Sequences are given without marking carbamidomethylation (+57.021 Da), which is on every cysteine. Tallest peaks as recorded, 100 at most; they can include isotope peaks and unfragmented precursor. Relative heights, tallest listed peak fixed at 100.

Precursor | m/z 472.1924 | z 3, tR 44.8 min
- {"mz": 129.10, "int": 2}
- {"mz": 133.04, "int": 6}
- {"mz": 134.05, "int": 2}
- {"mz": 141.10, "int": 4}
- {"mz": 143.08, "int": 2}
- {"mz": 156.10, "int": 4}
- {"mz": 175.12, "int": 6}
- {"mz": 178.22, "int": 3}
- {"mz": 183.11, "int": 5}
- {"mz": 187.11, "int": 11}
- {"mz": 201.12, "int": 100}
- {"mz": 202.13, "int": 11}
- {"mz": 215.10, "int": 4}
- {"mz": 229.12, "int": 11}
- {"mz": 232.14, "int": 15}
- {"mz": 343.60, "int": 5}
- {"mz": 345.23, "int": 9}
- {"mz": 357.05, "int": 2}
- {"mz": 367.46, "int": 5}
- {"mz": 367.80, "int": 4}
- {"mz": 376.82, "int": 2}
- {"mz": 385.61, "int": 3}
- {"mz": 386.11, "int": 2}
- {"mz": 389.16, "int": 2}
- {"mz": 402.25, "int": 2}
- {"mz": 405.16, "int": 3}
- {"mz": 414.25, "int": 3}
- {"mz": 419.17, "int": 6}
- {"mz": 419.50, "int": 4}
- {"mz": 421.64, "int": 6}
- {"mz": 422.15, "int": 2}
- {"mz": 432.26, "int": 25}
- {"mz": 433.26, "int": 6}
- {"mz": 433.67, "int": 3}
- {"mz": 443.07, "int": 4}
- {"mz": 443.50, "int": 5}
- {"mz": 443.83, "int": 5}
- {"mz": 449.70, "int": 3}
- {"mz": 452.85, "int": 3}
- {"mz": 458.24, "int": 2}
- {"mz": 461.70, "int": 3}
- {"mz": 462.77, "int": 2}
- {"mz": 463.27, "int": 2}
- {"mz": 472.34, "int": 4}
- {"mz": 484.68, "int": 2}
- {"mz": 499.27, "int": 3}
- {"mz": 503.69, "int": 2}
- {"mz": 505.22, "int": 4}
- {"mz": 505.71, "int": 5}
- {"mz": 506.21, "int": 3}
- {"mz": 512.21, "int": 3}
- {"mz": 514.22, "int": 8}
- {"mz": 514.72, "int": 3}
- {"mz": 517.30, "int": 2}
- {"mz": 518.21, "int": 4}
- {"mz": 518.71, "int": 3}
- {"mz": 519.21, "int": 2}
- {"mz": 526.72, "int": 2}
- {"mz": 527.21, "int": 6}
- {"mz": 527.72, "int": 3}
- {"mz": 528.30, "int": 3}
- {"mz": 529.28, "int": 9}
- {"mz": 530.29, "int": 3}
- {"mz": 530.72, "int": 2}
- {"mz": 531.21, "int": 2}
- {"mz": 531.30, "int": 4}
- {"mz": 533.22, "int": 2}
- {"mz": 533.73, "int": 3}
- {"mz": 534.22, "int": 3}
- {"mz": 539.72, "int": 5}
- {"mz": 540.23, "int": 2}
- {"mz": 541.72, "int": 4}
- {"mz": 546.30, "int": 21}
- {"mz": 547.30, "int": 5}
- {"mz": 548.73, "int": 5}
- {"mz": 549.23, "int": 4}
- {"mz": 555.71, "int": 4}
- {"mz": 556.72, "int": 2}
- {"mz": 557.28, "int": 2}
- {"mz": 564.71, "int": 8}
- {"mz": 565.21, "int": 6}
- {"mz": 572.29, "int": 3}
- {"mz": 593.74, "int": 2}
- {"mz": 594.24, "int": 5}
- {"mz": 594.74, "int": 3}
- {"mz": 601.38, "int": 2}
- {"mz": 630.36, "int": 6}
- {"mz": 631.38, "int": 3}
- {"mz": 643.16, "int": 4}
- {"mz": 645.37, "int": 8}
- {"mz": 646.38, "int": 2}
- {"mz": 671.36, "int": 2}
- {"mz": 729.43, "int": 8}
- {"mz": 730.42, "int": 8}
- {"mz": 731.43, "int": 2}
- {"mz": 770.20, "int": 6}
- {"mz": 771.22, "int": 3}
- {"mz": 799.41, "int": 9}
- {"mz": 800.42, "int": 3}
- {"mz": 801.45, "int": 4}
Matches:
1) DICEAQVNSLGR with an iron(III) ion in place of three protons (+52.911 Da); the site is not settled (90%)
From protein: Complement C3 (C3, Q2UVX4) | Location: 1155-1166 | Protein's organism: Bos taurus
Annotated peaks: y1 175.12 | y2 232.14 | y3 345.23 | y4 432.26 | y5 546.30 | y6 645.37 | b2 229.12 | b6 770.20 | y4-H2O 414.25 | y5-NH3 529.28 | a2 201.12 | C(cam) immonium 133.04 | a2 M+1 202.13 | y4 M+1 433.26

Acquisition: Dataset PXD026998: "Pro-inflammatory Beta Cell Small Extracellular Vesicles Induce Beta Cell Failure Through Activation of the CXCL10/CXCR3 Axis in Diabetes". This one is from Mus musculus. Experimental condition: strain: MIN6; material: small extracellular vesicles from beta cells. Cleaved with trypsin. These are HCD spectra acquired on Orbitrap Fusion Lumos.